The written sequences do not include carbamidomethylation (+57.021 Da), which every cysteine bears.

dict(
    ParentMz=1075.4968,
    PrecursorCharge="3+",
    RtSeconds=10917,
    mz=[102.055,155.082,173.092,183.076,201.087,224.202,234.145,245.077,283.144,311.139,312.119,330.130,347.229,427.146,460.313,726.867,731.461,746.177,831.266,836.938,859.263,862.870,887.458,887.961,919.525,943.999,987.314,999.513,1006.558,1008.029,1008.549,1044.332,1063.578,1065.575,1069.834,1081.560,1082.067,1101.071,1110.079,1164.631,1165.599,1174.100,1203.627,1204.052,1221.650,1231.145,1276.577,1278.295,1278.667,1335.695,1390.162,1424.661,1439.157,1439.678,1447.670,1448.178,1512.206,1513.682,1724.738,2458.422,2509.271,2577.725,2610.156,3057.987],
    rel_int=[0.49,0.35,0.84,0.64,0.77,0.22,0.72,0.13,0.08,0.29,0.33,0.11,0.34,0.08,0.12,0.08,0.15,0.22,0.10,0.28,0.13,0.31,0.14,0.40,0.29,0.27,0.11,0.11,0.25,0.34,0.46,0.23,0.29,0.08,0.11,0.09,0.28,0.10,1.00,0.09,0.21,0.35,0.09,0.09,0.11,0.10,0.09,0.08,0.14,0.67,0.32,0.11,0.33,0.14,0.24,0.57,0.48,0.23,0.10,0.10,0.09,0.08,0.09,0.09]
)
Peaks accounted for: 234.145: y2; 347.229: y3; 460.313: y4; 731.461: y7; 919.525: y9; 1006.558: y10; 1063.578: y11; 1164.631: y12; 1221.650: y13; 1278.667: y14; 1335.695: y15; 836.938: y18(2+); 887.458: y19(2+); 943.999: y20(2+); 1008.029: y21(2+); 1081.560: y22(2+); 1110.079: y23(2+); 1174.100: y24(2+); 1448.178: y28(2+); 330.130: b3; 1203.627: y13-H2O; 999.513: y21-NH3(2+); 1101.071: y23-H2O(2+); 1165.599: y24-NH3(2+); 1439.678: y28-NH3(2+); 312.119: b3-H2O; 1069.834: parent-NH3(3+); 102.055: E immonium
Candidates:
#1 (ac)-AESCDCLQGFQLTHSLGGGTGSGMGTLLLSK (low)
#2 (ac)-AESCDCLQGFQLTHSLGGGTGSGMGTLLISK (low)
These differ only by I and L, which have the same mass.

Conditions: Species sampled: Homo sapiens. Recorded for this sample: material: cells; strain: 143B.TK- and its rho0 derivative (mixed); method: SILAC labelling, Q Exactive; silac mix: rho0 cells versus parental 143B.TK- cells. Dissociation method: HCD.